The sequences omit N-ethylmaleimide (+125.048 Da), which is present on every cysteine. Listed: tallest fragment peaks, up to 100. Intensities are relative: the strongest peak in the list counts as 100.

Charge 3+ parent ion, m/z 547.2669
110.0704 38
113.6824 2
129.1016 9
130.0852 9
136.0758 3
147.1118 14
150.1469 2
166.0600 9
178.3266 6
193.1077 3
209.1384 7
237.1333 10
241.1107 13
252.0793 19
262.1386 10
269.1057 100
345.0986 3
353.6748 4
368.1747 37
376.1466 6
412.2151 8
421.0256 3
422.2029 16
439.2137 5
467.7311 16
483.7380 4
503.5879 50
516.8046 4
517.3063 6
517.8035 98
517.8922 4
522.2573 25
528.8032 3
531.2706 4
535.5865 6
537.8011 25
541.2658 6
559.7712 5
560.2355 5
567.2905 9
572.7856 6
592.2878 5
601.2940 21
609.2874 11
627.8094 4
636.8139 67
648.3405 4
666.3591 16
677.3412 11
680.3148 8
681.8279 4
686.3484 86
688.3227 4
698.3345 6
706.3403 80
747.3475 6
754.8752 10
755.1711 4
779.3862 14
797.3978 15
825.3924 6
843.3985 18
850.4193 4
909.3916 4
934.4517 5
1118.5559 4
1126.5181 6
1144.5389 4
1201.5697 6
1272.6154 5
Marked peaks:
* 147.1118 = y1
* 262.1386 = y2
* 522.2573 = y4
* 609.2874 = y5
* 706.3403 = y6
* 353.6748 = y6++
* 843.3985 = y7
* 422.2029 = y7++
* 572.7856 = y10++
* 1201.5697 = y11
* 601.2940 = y11++
* 1272.6154 = y12
* 636.8139 = y12++
* 686.3484 = y13++
* 754.8752 = y14++
* 503.5879 = y14+++
* 269.1057 = b2
* 368.1747 = b3
* 439.2137 = b4
* 698.3345 = b7
* 797.3978 = b8
* 934.4517 = b9
* 467.7311 = b9++
* 1118.5559 = b11
* 559.7712 = b11++
* 747.3475 = b14++
* 129.1016 = y1-H2O
* 130.0852 = y1-NH3
* 688.3227 = y6-H2O
* 825.3924 = y7-H2O
* 592.2878 = y11-H2O++
* 627.8094 = y12-H2O++
* 677.3412 = y13-H2O++
* 680.3148 = b7-H2O
* 779.3862 = b8-H2O
* 241.1107 = a2
* 541.2658 = precursor-H2O+++
* 209.1384 = HV-CO internal
* 237.1333 = HV internal
* 376.1466 = PYD internal
* 560.2355 = PSPYD internal
* 110.0704 = imm H
* 136.0758 = imm Y
Shortlist:
* MHVAGTTVHPSPYDK	very high, 99%
Modifications: none
Elemental formula: C72H110N20O22S
Precursor error: -2.2 ppm
Bonds covered: 12 of 14
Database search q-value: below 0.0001
From protein: ubiquitinyl hydrolase 1 (FGENESH: predicted gene_7.201, A0A0K3CHG9)
Location: 817-831
Species: Rhodotorula toruloides
Observed mass: 1638.779 Da
Stretches of unproven order: P12-Y13

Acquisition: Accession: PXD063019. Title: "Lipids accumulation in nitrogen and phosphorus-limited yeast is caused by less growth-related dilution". Species listed for the study: Yarrowia lipolytica and Rhodotorula toruloides. Protease used: trypsin. Frag. method: HCD.